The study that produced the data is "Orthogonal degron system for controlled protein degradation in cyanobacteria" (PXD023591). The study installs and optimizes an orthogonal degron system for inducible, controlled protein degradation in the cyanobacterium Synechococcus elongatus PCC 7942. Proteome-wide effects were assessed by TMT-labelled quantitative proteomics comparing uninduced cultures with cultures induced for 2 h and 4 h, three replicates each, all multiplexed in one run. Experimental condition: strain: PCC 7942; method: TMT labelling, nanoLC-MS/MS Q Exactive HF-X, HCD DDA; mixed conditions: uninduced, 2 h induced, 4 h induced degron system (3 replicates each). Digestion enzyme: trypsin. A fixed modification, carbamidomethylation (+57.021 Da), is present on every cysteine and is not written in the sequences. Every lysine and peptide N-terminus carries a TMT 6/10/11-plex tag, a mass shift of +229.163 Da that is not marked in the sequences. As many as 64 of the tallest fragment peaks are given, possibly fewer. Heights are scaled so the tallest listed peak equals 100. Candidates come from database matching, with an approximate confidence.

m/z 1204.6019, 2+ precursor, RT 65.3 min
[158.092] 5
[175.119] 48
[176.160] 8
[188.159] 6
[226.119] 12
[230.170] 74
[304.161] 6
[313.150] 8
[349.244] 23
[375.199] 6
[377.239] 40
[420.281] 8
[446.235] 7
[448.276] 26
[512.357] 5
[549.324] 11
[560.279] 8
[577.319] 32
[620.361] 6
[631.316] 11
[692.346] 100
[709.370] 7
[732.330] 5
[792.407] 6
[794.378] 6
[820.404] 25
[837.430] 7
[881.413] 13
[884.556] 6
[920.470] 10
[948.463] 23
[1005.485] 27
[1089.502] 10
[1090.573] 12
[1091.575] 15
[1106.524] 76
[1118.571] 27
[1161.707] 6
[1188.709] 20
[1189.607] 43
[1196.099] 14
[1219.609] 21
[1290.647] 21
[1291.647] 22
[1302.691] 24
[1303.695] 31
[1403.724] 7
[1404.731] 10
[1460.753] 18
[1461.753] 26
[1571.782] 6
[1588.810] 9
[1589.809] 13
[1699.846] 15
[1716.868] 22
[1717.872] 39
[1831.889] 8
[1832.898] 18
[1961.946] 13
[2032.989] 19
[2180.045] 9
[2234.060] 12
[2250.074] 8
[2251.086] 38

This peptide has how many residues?
Residue count: 20.

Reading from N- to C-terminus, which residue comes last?
It is arginine (R).

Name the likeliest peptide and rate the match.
{"FAEDQQGLALPQSYANAAER": 0.99}

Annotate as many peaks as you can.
{"175.119": "y1", "304.161": "y2", "375.199": "y3", "446.235": "y4", "560.279": "y5", "631.316": "y6", "794.378": "y7", "881.413": "y8", "1106.524": "y10", "1219.609": "y11", "1290.647": "y12", "1403.724": "y13", "1460.753": "y14", "1588.810": "y15", "1716.868": "y16", "1831.889": "y17", "377.239": "b1", "448.276": "b2", "577.319": "b3", "692.346": "b4", "820.404": "b5", "948.463": "b6", "1005.485": "b7", "1118.571": "b8", "1189.607": "b9", "1302.691": "b10", "158.092": "y1-NH3", "1089.502": "y10-NH3", "1571.782": "y15-NH3", "1699.846": "y16-NH3", "349.244": "a1", "420.281": "a2", "549.324": "a3", "792.407": "a5", "920.470": "a6", "1090.573": "a8", "1196.099": "parent-NH3^2", "226.119": "internal PQ", "313.150": "internal PQS", "230.170": "cleaved tag", "1091.575": "a8 M+1", "1291.647": "y12 M+1", "1303.695": "b10 M+1", "1404.731": "y13 M+1", "1461.753": "y14 M+1", "1589.809": "y15 M+1", "1717.872": "y16 M+1", "1832.898": "y17 M+1"}

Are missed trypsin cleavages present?
None present.

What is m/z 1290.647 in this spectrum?
The m/z 1290.647 peak is y12, meaning the last 12 residues (ALPQSYANAAER), charge 1+.